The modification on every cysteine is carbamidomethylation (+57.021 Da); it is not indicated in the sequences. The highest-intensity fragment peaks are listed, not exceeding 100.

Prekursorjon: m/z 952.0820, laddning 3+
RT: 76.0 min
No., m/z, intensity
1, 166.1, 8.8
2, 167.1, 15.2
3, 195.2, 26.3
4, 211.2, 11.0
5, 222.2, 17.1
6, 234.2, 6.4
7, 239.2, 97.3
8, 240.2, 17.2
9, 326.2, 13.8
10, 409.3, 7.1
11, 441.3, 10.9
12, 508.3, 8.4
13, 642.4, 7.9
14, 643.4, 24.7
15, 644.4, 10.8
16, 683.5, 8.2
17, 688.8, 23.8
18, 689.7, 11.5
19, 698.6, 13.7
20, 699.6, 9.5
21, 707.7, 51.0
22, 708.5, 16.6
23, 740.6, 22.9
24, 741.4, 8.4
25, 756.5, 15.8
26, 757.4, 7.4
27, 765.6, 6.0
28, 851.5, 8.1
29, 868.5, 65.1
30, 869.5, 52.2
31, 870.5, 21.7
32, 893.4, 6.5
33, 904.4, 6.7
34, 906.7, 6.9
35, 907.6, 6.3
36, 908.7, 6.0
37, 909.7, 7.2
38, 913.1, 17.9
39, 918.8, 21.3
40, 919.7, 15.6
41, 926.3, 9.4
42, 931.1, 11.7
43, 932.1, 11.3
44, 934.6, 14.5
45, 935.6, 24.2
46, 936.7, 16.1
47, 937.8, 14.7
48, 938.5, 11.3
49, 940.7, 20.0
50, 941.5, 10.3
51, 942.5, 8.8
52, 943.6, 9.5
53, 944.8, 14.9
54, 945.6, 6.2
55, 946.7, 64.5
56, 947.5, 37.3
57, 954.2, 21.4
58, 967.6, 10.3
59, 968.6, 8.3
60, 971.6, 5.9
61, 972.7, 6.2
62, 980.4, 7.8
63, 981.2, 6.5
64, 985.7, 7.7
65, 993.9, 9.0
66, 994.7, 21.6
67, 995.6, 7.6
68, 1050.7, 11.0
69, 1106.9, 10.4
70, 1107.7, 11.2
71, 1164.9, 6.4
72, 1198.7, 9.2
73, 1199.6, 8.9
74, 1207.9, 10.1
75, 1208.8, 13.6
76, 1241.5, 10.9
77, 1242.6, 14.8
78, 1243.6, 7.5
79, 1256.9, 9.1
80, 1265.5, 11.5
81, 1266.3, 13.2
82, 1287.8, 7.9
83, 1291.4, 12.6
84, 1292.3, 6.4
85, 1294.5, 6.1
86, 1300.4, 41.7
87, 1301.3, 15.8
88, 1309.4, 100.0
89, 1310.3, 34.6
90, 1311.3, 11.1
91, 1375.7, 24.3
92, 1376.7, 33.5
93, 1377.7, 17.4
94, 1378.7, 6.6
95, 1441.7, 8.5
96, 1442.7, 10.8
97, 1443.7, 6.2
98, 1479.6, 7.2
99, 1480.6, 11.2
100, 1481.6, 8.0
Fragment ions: 234.2 (y2 +SK) | 642.4 (y6) | 868.5 (y8 +PE) | 967.6 (y9 +V) | 1375.7 (y13) | 688.8 (y13²⁺) | 1207.9 (y22²⁺) | 1376.7 (y25²⁺ +HSD) | 918.8 (y25³⁺) | 239.2 (b2 +TH) | 326.2 (b3 +S) | 441.3 (b4 +D) | 643.4 (b6 +SD) | 756.5 (b7 +I) | 1479.6 (b13) | 740.6 (b13²⁺) | 944.8 (b17²⁺) | 1198.7 (y22-H2O²⁺) | 935.6 (b17-H2O²⁺) | 211.2 (a2) | 851.5 (b8-H2O or y8-NH3) | 993.9 (y18²⁺ or b18²⁺) | 1106.9 (y20²⁺ or b20²⁺) | 644.4 (b6 13C) | 757.4 (b7 13C)
ID: THSDSDILTNIEDPSSHVPEFSSSSK, carrying a calcium ion in place of two protons (+37.947 Da) at an undetermined site (good, 90%)
Precursor neutral mass: 2853.224 Da

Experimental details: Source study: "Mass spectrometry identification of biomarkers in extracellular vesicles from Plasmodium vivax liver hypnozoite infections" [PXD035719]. The sample: material: plasma extracellular vesicles. Cleavage enzyme: trypsin. Fragmentation by HCD; spectra measured on Orbitrap Fusion Lumos. Fragment masses are of low resolution, good to about 0.5 m/z.